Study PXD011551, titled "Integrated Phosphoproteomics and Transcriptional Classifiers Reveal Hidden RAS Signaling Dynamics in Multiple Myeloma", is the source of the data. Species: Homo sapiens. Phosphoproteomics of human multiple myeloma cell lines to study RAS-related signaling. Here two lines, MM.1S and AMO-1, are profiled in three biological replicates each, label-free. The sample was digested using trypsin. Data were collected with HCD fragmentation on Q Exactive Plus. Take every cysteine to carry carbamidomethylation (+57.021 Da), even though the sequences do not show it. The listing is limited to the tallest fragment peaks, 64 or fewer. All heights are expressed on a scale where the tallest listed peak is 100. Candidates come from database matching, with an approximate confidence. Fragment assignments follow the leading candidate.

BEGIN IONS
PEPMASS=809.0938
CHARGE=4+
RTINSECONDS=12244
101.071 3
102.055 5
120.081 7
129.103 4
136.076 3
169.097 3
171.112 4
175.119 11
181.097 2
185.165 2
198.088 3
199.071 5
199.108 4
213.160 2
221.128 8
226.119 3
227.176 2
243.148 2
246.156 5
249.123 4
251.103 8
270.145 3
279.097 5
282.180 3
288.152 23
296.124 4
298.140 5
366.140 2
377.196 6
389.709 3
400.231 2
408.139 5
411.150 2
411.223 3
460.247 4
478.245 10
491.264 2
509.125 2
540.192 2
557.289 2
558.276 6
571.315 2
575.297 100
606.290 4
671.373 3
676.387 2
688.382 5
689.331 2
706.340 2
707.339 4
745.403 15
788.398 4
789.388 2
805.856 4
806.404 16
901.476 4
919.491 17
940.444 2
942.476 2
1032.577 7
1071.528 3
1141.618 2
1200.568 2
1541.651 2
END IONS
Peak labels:
101.071	Imm-Q
102.055	Imm-E
120.081	Imm-F
171.112	int. GL
175.119	y1
181.097	int. PT-18
185.165	int. VI-28
199.108	int. PT
213.160	int. VI
221.128	a2
227.176	int. II
246.156	y2
249.123	b2
288.152	y5^2
377.196	y3
460.247	b8^2
478.245	y4
491.264	b4
509.125	int. PS(+79.97)ED
557.289	y5-18
558.276	y5-17
575.297	y5
606.290	b5
688.382	y6
689.331	b6-18
707.339	b6
745.403	y7
788.398	b7-18
806.404	b7
901.476	b8-18
919.491	b8
942.476	y9-98
1032.577	b9
1071.528	y10-98
1200.568	y11-98
Best candidate: TFNKDTVIIVS(+79.97)EPS(+79.97)EDEES(+79.97)QGLPTMAR (confidence 95%)
Modified residues: phosphorylation on S11, phosphorylation on S14 and phosphorylation on S19
Elemental formula: C127H208N33O57P3S
Monoisotopic mass: 3232.3325 Da
Precursor error: +4.2 ppm
Bond coverage: 14 of 26
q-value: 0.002
Species: Homo sapiens
Residues whose order the peaks leave open: T1-F2, N3-K4, V10-Q20